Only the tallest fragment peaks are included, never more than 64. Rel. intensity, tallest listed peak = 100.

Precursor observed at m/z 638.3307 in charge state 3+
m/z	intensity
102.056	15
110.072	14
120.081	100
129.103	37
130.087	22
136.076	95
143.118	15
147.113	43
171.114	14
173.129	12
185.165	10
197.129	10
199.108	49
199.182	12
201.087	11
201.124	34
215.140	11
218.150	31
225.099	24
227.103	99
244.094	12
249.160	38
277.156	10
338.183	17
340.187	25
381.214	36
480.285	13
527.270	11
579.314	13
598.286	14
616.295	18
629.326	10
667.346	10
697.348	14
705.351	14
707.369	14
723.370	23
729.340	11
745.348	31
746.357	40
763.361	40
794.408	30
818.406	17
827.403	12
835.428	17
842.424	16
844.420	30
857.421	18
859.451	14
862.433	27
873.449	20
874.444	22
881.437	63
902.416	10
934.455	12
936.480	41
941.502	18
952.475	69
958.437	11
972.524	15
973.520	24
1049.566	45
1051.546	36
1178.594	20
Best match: QGTLSEFVVASANEVSFK (0.90)
Calculated monoisotopic mass: 1911.9578 Da
Intensity explained: 40%
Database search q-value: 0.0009
Source protein: NAD(P)H oxidoreductase RTN4IP1, mitochondrial (RTN4IP1, A0A8V0YKC1)
Residues: 142-159
Species: Gallus gallus
Residues whose order the peaks leave open: Q1-E6, N13-E14, S16-F17
Fragment assignments:
102.056	15	Imm-E
110.072	14	none
120.081	100	Imm-F
129.103	37	y1-H2O
130.087	22	y1-NH3
136.076	95	none
143.118	15	none
147.113	43	y1
171.114	14	none
173.129	12	none
185.165	10	none
197.129	10	none
199.108	49	none
199.182	12	none
201.087	11	none
201.124	34	none
215.140	11	none
218.150	31	none
225.099	24	none
227.103	99	none
244.094	12	none
249.160	38	none
277.156	10	y2-NH3
338.183	17	none
340.187	25	none
381.214	36	y3
480.285	13	y4
527.270	11	none
579.314	13	none
598.286	14	b6-H2O
616.295	18	b6
629.326	10	none
667.346	10	none
697.348	14	none
705.351	14	none
707.369	14	none
723.370	23	y6
729.340	11	none
745.348	31	b7-H2O
746.357	40	none
763.361	40	b7
794.408	30	y7
818.406	17	none
827.403	12	none
835.428	17	none
842.424	16	none
844.420	30	b8-H2O
857.421	18	none
859.451	14	none
862.433	27	b8
873.449	20	none
874.444	22	none
881.437	63	y8
902.416	10	none
934.455	12	none
936.480	41	none
941.502	18	none
952.475	69	y9
958.437	11	none
972.524	15	none
973.520	24	none
1049.566	45	none
1051.546	36	y10
1178.594	20	none

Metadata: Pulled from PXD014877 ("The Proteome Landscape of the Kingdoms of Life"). Sample details: organism: Gallus gallus; fraction: high-pH fraction 7. Digest: trypsin. Run on Q Exactive, fragmented with HCD.